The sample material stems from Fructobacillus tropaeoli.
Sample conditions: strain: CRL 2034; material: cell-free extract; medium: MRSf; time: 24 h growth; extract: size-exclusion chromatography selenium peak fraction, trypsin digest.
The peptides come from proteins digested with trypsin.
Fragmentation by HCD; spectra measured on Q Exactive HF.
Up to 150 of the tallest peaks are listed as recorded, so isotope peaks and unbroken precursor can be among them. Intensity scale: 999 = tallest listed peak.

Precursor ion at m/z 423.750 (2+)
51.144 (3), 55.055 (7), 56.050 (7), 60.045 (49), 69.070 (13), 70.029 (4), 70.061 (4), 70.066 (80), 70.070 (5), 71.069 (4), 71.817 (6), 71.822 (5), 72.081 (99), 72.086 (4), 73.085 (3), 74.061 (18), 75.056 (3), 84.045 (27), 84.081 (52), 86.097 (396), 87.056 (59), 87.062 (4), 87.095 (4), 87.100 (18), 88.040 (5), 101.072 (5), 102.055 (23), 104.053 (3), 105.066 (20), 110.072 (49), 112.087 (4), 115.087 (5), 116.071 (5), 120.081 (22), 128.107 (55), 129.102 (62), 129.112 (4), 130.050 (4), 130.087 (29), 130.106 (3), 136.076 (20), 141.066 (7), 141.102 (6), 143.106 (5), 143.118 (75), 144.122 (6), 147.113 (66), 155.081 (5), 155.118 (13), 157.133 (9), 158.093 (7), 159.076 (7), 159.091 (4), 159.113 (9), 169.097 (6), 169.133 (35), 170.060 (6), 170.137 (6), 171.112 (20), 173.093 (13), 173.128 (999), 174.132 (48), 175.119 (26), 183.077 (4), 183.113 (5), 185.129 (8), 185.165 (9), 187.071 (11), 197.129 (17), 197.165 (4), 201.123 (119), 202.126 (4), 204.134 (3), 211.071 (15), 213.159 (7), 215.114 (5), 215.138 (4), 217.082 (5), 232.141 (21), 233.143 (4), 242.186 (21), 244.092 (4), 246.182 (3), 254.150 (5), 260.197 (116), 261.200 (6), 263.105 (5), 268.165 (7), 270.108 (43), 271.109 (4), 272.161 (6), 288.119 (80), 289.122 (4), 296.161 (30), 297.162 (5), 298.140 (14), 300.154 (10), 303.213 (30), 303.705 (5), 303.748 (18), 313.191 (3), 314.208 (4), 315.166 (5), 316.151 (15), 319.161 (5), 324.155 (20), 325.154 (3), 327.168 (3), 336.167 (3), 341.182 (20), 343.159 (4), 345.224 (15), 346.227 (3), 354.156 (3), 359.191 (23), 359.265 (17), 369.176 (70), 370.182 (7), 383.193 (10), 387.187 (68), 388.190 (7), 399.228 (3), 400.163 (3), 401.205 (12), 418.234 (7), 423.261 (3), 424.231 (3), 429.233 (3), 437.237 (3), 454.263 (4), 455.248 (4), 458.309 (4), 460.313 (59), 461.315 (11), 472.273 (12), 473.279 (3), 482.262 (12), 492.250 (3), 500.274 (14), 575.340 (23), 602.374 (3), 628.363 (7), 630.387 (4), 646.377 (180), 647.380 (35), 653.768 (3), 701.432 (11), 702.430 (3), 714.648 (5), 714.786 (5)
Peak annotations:
  60.05 a(1)
  72.08 immonium V
  73.09 immonium V isotope
  74.06 immonium T
  84.08 immonium K-NH3
  86.10 immonium L/I
  88.04 immonium D
  129.10 y(1)-H2O
  130.09 y(1)-NH3
  147.11 y(1)
  157.13 IA-CO internal
  159.08 AD-CO internal
  173.13 a(2)
  174.13 a(2) isotope
  183.11 b(2)-H2O
  185.13 IA internal
  185.17 VL-CO internal
  187.07 AD internal
  201.12 b(2)
  202.13 b(2) isotope
  213.16 VL internal
  217.08 DT internal
  242.19 y(2)-H2O
  254.15 b(3)-H2O
  260.20 y(2)
  261.20 y(2) isotope
  270.11 ADT-H2O internal
  271.11 ADT-H2O internal isotope
  272.16 b(3)
  288.12 ADT internal
  289.12 ADT internal isotope
  298.14 DTV-H2O internal
  300.15 IAD internal
  314.21 TVL internal
  316.15 DTV internal
  359.19 a(4)
  359.27 y(3)
  369.18 b(4)-H2O
  370.18 b(4)-H2O isotope
  387.19 b(4)
  388.19 b(4) isotope
  401.21 IADT internal
  429.23 DTVL internal
  460.31 y(4)
  461.32 y(4) isotope
  575.34 y(5)
  628.36 y(6)-H2O
  646.38 y(6)
  647.38 y(6) isotope
Likeliest peptide: SIADTVLK
Certainty: confident
Calculated monoisotopic mass: 845.4858 Da | Source protein: Large ribosomal subunit protein uL1 (rplA, A0A3F3H4S8) | Protein's organism: Fructobacillus tropaeoli